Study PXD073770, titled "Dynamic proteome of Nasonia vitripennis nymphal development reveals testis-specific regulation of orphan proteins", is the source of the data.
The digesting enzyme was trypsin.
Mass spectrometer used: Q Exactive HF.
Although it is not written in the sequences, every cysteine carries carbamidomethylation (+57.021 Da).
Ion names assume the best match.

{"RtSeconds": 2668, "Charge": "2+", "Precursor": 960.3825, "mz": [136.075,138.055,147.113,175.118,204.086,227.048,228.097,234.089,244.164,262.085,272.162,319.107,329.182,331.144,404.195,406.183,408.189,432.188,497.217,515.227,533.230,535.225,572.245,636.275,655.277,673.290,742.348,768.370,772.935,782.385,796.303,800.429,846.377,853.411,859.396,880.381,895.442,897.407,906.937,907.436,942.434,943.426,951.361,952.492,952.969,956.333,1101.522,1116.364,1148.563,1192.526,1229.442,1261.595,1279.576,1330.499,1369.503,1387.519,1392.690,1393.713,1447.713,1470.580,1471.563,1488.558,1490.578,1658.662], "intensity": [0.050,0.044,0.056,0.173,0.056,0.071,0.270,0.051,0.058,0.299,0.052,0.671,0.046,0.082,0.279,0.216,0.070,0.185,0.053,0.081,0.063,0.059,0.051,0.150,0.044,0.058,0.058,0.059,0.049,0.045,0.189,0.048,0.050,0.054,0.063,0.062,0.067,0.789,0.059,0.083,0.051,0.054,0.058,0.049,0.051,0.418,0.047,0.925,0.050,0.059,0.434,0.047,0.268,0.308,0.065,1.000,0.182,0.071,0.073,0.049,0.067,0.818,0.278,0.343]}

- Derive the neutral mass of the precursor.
  Multiplying (m/z − 1.00728) by 2 gives a neutral mass of 1918.750 Da.

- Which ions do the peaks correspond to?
  175.118 is y1; 234.089 is a2; 262.085 is b2; 319.107 is b3; 329.182 is internal-GLTG; 331.144 is internal-CGL; 404.195 is a4; 406.183 is y3; 432.188 is b4; 515.227 is b5-H2O; 533.230 is b5; 535.225 is y4; 572.245 is b6-H2O; 636.275 is y5; 673.290 is b7-H2O; 796.303 is y6; 951.361 is prec-H2O++; 956.333 is y7; 1116.364 is y8; 1229.442 is y9; 1330.499 is y10; 1369.503 is y11-H2O; 1387.519 is y11; 1488.558 is y12; 1658.662 is y14

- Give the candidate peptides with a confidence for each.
  TCGLTGTLCCCTECAR (99%)

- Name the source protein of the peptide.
  E3 ubiquitin-protein ligase UBR5 (A0A7M7HGS1), residues 1155 to 1170; the same sequence is also encoded elsewhere (other genes: 5).

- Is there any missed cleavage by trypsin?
  None present.